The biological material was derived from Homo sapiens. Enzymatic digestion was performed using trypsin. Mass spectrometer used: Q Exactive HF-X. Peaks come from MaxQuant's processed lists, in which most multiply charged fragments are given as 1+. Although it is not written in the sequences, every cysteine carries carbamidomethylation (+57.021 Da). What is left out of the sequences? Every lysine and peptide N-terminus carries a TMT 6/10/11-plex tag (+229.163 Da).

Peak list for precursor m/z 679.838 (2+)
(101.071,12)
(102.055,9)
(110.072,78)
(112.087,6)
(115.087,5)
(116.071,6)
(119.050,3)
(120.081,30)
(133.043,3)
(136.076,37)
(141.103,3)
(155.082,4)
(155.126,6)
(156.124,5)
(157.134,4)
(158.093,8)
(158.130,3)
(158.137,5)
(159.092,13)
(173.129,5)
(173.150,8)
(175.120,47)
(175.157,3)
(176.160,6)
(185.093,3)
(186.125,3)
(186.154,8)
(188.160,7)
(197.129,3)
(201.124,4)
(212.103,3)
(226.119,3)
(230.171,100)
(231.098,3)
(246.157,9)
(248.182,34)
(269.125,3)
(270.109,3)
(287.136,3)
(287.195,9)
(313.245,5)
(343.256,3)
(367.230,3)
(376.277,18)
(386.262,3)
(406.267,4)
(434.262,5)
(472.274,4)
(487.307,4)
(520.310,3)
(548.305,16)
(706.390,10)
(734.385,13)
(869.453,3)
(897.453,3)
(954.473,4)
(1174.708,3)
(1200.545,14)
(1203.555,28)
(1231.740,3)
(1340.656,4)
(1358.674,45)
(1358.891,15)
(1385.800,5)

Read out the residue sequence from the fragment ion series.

The precursor has m/z 679.838 and charge 2+, which gives a neutral mass of 1357.661 Da.

From a start of one proton (1.007), the b ions read from the N-terminal end:
b1 287.195: +286.188 = G with the terminal +229.16
b2 434.262: +147.067 = F
b3 548.305: +114.043 = N
b4 734.385: +186.080 = W
b5 897.453: +163.068 = Y
b6 954.473: +57.020 = G
MH+ less water exceeds the last b ion by 386.19, corresponding to residues left unassigned

The steps fix GFNWYG[gap 386.19], where a mass stands for residues that they leave open.

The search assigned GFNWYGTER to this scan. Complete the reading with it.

TER weighs 386.191, for the gap of 386.19.
The whole peptide comes to 1357.662 Da, against 1357.661 measured.

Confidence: 99%
Matched peaks:
102.055,Imm-E
112.087,Imm-R-NH3
120.081,Imm-F
136.076,Imm-Y
158.093,y1-NH3
159.092,Imm-W
175.120,y1
230.171,intact tag
287.136,y2-NH3
287.195,b1
406.267,a2
434.262,b2
520.310,a3
548.305,b3
706.390,a4
734.385,b4
869.453,a5
897.453,b5
954.473,b6
1358.674,prec